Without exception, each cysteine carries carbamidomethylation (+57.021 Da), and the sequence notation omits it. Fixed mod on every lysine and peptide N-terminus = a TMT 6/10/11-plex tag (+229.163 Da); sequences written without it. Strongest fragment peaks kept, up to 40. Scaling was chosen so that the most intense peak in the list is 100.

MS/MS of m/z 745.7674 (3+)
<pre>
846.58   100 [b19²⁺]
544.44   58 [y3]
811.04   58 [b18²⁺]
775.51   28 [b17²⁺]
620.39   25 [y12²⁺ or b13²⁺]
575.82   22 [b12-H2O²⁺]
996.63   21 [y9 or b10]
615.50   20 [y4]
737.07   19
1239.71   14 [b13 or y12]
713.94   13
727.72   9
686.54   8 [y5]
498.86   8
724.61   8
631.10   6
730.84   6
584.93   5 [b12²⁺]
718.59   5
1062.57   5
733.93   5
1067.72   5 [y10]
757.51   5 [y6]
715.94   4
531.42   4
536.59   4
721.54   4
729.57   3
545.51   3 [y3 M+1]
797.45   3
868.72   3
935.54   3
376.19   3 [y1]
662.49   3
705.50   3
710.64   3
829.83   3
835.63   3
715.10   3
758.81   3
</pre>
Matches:
- AAAAPAAAATTAAPAAAAAPAK: 0.90
Modifications: only the fixed ones; Molecular formula: C93[13C]8H169N25[15N]2O29; Mass error: +0.7 ppm; Intensity explained: 74%; Cleavages seen: 6 of 21; Source protein: Large ribosomal subunit protein uL10 (Rplp0, P14869); Residues: 276-297; Precursor neutral mass: 2234.280 Da; Termini: one end was not made by the enzyme

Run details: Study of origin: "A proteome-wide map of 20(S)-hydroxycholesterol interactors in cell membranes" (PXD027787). The sample material stems from Mus musculus. A biotinylated, photoreactive chemoproteomics probe mimicking the osteogenic oxysterol 20(S)-hydroxycholesterol was used to map its protein interactors in membranes of living mouse fibroblasts. Probe pulldowns with competition by 20(S)-hydroxycholesterol and related sterols were quantified by TMT multiplexing or label-free analysis. Conditions of this sample: strain: NIH3T3; material: cell lysate; extract: biotinylated 20(S)-hydroxycholesterol probe pulldown; method: TMT6plex labelling, real-time search. Digestion of the proteins employed trypsin. Fragmented by CID. Fragment masses are of low resolution, good to about 0.5 m/z.